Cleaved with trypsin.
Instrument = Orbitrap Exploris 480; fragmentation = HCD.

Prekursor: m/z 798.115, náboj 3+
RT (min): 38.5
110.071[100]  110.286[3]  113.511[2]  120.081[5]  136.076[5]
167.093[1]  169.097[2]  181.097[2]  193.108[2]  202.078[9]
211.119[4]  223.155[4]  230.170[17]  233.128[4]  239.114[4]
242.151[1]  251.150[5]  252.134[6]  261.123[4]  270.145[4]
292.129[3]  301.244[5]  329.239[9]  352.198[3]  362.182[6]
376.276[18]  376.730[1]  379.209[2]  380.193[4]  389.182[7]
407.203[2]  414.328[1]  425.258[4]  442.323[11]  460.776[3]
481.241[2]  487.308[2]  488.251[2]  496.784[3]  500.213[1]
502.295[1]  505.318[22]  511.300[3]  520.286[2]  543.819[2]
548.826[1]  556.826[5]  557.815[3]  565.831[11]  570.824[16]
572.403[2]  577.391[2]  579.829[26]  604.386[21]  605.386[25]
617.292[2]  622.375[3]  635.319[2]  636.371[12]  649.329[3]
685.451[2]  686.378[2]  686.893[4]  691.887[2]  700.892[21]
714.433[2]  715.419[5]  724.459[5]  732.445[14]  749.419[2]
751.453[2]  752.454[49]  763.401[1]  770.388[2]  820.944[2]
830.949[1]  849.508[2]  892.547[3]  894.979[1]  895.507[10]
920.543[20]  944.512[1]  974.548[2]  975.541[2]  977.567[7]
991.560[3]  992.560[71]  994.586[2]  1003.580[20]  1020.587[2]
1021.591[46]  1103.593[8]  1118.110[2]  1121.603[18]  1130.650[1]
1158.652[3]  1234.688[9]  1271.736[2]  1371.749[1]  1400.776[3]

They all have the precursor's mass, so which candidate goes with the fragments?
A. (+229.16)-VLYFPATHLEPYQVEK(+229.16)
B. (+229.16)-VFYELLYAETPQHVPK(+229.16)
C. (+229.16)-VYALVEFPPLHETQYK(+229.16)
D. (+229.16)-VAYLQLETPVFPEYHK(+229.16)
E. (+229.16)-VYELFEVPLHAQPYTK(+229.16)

A: (+229.16)-VLYFPATHLEPYQVEK(+229.16). Matched fragment ions of the b and y series: 29 for A, 4 for B, 2 for C, 2 for D and 2 for E.

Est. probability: 0.99
Explained peaks:
- 110.071: Imm-H
- 120.081: Imm-F
- 136.076: Imm-Y
- 169.097: internal PA
- 211.119: internal TH-CO
- 223.155: internal HL-CO
- 230.170: intact tag
- 233.128: internal PY-CO
- 239.114: internal TH
- 251.150: internal HL
- 252.134: internal PAT-H2O
- 261.123: internal PY
- 270.145: internal PAT
- 292.129: internal YQ
- 301.244: a1
- 329.239: b1
- 352.198: internal THL
- 362.182: internal HLE-H2O
- 376.276: y1
- 380.193: internal HLE
- 389.182: internal PYQ
- 407.203: internal PATH
- 414.328: a2
- 442.323: b2
- 481.241: internal THLE
- 487.308: y2-H2O
- 488.251: internal PYQV
- 496.784: y6^2
- 505.318: y2
- 520.286: internal PATHL
- 570.824: b8-H2O^2
- 577.391: a3
- 579.829: b8^2
- 604.386: y3
- 605.386: b3
- 617.292: internal PYQVE
- 636.371: b9^2
- 649.329: internal PATHLE
- 686.378: y9^2
- 691.887: b10-H2O^2
- 700.892: b10^2
- 714.433: y4-H2O
- 715.419: y4-NH3
- 724.459: a4
- 732.445: y4
- 749.419: b11^2
- 752.454: b4
- 820.944: y12^2
- 830.949: b12^2
- 849.508: b5
- 892.547: a6
- 894.979: b13^2
- 895.507: y5
- 920.543: b6
- 944.512: b14^2
- 974.548: y6-H2O
- 975.541: y6-NH3
- 992.560: y6
- 1003.580: b7-H2O
- 1021.591: b7
- 1103.593: y7-H2O
- 1121.603: y7
- 1130.650: a8
- 1158.652: b8
- 1234.688: y8
- 1271.736: b9
- 1371.749: y9
- 1400.776: b10